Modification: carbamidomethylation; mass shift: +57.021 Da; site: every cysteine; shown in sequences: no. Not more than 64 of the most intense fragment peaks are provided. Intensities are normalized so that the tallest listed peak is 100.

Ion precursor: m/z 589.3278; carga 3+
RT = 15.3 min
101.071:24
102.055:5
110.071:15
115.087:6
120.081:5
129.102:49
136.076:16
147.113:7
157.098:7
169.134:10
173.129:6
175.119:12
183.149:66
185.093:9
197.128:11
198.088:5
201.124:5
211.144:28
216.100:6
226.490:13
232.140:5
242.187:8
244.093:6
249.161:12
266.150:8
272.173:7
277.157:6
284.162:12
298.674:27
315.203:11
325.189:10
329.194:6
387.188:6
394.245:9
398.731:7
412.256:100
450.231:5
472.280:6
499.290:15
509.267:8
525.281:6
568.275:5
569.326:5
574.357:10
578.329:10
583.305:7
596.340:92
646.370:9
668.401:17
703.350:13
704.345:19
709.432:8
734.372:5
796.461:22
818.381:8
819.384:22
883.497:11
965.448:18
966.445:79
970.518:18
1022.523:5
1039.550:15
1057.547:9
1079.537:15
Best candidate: IKTEPVQSSSLPSPPAK (confident)
Bond coverage: 13 of 16
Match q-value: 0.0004
From protein: DNA topoisomerase 1 (TOP1, P04786)
Species: Saccharomyces cerevisiae
Precursor neutral mass: 1764.962 Da
Residues the ladder does not order: I1-K2, T3-E4, P15-A16
Interpreted peaks: y1 = 147.113, y3 = 315.203, y4 = 412.256, y5 = 499.290, y6 = 596.340, y6²⁺ = 298.674, y7 = 709.432, b2 = 242.187, b4 = 472.280, b5 = 569.326, b6 = 668.401, b7 = 796.461, b7²⁺ = 398.731, b8 = 883.497, b9 = 970.518, b10 = 1057.547, y1-H2O = 129.102, y2-NH3 = 201.124, y4-H2O = 394.245, y6-H2O = 578.329, b10-H2O = 1039.550, internal-PPA = 266.150, internal-PVQ = 325.189, imm. Q = 101.071, imm. E = 102.055

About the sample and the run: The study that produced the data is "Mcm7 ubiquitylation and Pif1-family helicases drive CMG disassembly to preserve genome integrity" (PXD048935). The sample was obtained from Saccharomyces cerevisiae. Conditions of this sample: strain: W303 background; material: cell extract immunoprecipitate; time: mid S-phase; extract: IgG immunoprecipitation, gel lane cut into 40 slices. Digested with trypsin. Source instrument: Orbitrap Exploris 480.